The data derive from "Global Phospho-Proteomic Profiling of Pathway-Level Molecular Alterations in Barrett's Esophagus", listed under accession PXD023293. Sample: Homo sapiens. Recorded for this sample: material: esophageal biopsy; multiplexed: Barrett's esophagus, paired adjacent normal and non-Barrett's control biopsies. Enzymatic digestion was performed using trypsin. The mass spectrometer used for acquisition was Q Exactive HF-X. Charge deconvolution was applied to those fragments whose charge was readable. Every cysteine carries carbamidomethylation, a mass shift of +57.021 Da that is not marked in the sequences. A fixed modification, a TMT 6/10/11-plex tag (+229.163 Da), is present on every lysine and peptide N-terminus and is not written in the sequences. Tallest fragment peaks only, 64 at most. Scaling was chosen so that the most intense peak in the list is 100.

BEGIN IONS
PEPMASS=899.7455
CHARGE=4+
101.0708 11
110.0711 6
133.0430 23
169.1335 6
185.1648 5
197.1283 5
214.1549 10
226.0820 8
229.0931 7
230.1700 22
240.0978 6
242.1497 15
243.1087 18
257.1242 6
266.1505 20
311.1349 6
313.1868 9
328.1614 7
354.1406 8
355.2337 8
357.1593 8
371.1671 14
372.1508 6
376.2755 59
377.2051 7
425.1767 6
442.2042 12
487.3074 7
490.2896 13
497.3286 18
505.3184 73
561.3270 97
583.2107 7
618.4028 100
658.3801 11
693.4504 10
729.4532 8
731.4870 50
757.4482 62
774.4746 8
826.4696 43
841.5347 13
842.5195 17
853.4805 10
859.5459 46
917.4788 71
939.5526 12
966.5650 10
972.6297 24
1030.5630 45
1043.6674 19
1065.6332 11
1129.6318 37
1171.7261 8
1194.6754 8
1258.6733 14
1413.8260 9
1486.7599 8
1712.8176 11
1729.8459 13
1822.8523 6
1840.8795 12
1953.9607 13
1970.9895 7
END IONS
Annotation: 101.0708 imm Q, 133.0430 imm C(cam), 169.1335 int(PV-CO), 197.1283 int(PV), 214.1549 int(QL-CO), 229.0931 int(NN), 230.1700 intact tag, 242.1497 int(QL), 243.1087 int(NQ), 257.1242 int(QQ), 313.1868 int(QAI), 328.1614 int(QQA), 354.1406 int(NEQ-H2O), 355.2337 int(QLL), 357.1593 int(PVC), 371.1671 int(NQQ), 372.1508 int(NEQ), 376.2755 y1, 377.2051 b1, 442.2042 int(NQQA), 487.3074 y2-H2O, 490.2896 b2, 497.3286 b3-CH4SO, 505.3184 y2, 561.3270 b3, 618.4028 y3, 658.3801 b4, 693.4504 b5-CH4SO, 729.4532 a5, 731.4870 y4, 757.4482 b5, 841.5347 y5-H2O, 842.5195 y5-NH3, 853.4805 b6-CH4SO, 859.5459 y5, 917.4788 b6, 966.5650 b7-CH4SO, 972.6297 y6, 1030.5630 b7, 1043.6674 y7, 1065.6332 b8-CH4SO, 1129.6318 b8, 1171.7261 y8, 1194.6754 b9-CH4SO, 1258.6733 b9, 1413.8260 y10, 1486.7599 b11, 1712.8176 b13-NH3, 1729.8459 b13, 1840.8795 b14-NH3, 1953.9607 b15-NH3, 1970.9895 b15
Top candidate: M(+15.99)LAPVCLVENNNEQLLVNQQAIQILEK
Conf.: 99%
PTMs: oxidation on M1 | Chemical formula: C151[13C]8H269N39[15N]2O48S2 | Calculated mass: 3594.9519 Da | Protein: Guanylate-binding protein 6 (GBP6, Q6ZN66) | Position in protein: 7-33 | Neutral mass: 3594.953 Da